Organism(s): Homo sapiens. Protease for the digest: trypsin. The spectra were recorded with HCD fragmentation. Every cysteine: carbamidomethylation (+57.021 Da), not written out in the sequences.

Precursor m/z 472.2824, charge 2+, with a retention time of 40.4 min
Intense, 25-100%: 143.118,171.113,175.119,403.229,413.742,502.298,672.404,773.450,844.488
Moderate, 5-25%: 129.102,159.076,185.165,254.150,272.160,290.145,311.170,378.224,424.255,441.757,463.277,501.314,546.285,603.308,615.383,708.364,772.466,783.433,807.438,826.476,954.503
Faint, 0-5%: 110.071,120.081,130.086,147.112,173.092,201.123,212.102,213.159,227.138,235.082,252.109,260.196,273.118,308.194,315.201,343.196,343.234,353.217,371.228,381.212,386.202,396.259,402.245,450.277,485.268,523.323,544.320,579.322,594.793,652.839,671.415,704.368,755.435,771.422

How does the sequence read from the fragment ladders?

Since the precursor at m/z 472.2824 has charge 2+, its neutral mass is 942.550 Da.

With water plus a proton (19.018) as the starting point, the y ladder from the C-terminus reads:
y1 175.119: +156.101 = R
y2 290.145: +115.026 = tentatively D
y3 403.229: +113.084 = L/I
y4 502.298: +99.069 = V
y5 615.383: +113.085 = L/I
y6 672.404: +57.021 = G
y7 773.450: +101.046 = T
y8 844.488: +71.038 = A
How far from the last y ion to MH+? 99.07 = V

Beginning at a proton (1.007), read the b ions from the N-terminus:
b2 171.113: +170.106 = maybe A + V, or G + L/I; order not shown
b3 272.160: +101.047 = T

From these steps alone: VATGLVL(115.026 Da)R. Each L may be isoleucine.

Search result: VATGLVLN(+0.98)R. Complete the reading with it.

115.026 = N(+0.98) (calculated 115.027)
The whole peptide comes to 942.550 Da, against 942.550 measured.

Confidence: 0.99
Peaks accounted for: y7 at 773.450 | y4 at 502.298 | y6 at 672.404 | b2 at 171.113 | a2 at 143.118 | y3 at 403.229 | y8-H2O^2+ at 413.742 | y8 at 844.488 | y1 at 175.119 | y5 at 615.383 | b3 at 272.160 | y7-H2O^2+ at 378.224 | prec-H2O^2+ at 463.277 | LV-CO internal at 185.165 | y8-H2O at 826.476 | b5-H2O at 424.255 | TG internal at 159.076 | y2 at 290.145 | b4-H2O at 311.170 | b3-H2O at 254.150 | AT internal at 173.092 | y3-NH3 at 386.202 | TGLV internal at 371.228 | LV internal at 213.159 | y7-H2O at 755.435 | ATGL internal at 343.196 | y5^2+ at 308.194 | b6-H2O at 523.323 | y4-NH3 at 485.268 | y2-NH3 at 273.118